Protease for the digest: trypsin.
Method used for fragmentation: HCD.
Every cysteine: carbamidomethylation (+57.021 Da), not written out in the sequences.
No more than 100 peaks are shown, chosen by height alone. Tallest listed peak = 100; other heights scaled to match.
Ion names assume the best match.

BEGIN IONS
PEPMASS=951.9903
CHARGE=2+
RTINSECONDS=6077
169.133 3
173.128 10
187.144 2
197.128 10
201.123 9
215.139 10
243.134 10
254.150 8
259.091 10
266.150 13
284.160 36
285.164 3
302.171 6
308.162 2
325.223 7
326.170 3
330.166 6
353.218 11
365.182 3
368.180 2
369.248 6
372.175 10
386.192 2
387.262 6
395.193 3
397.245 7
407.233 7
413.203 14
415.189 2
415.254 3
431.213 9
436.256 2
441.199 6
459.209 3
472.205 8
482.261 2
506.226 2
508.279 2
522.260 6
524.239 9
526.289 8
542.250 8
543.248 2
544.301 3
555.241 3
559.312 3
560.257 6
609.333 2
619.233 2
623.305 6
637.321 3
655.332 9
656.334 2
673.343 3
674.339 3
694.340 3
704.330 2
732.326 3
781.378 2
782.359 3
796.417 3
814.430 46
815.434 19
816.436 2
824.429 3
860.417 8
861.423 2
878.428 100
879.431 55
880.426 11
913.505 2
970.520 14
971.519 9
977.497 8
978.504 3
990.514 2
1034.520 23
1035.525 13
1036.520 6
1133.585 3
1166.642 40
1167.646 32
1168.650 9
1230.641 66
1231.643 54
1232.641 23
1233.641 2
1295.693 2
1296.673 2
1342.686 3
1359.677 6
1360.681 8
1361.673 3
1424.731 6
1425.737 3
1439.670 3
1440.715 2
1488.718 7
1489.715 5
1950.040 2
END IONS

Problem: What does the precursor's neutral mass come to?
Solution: The m/z less the proton mass (1.00728), all multiplied by 2, is 1901.966 Da.

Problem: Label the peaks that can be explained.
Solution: [(407.233, "y3"), (522.260, "y4"), (623.305, "y5"), (694.340, "y6"), (781.378, "y7"), (878.428, "y8"), (977.497, "y9"), (1034.520, "y10"), (1133.585, "y11"), (1230.641, "y12"), (1359.677, "y13"), (1488.718, "y14"), (215.139, "b2"), (302.171, "b3"), (415.254, "b4"), (544.301, "b5"), (673.343, "b6"), (559.312, "y5-CH4SO"), (814.430, "y8-CH4SO"), (860.417, "y8-H2O"), (913.505, "y9-CH4SO"), (970.520, "y10-CH4SO"), (1166.642, "y12-CH4SO"), (1424.731, "y14-CH4SO"), (197.128, "b2-H2O"), (284.160, "b3-H2O"), (397.245, "b4-H2O"), (526.289, "b5-H2O"), (655.332, "b6-H2O"), (187.144, "a2"), (387.262, "a4"), (173.128, "internal SI-CO"), (201.123, "internal SI"), (243.134, "internal IE"), (254.150, "internal PVG"), (259.091, "internal EE"), (308.162, "internal EPV-H2O"), (326.170, "internal EPV"), (330.166, "internal SIE"), (353.218, "internal PVGV"), (372.175, "internal IEE"), (431.213, "internal TSIE"), (459.209, "internal SIEE"), (472.205, "internal PSATD"), (285.164, "b3-H2O 13C"), (656.334, "b6-H2O 13C"), (815.434, "y8-CH4SO 13C"), (816.436, "y8-CH4SO 13C2"), (861.423, "y8-H2O 13C"), (879.431, "y8 13C"), (971.519, "y10-CH4SO 13C"), (978.504, "y9 13C"), (1035.525, "y10 13C"), (1036.520, "y10 13C2"), (1167.646, "y12-CH4SO 13C"), (1168.650, "y12-CH4SO 13C2"), (1231.643, "y12 13C"), (1232.641, "y12 13C2"), (1233.641, "y12 13C3"), (1360.681, "y13 13C"), (1361.673, "y13 13C2"), (1425.737, "y14-CH4SO 13C"), (1489.715, "y14 13C")]

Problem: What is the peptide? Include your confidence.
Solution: {"LTSIEEPVGVPSATDM[Oxidation]IK": "99%"}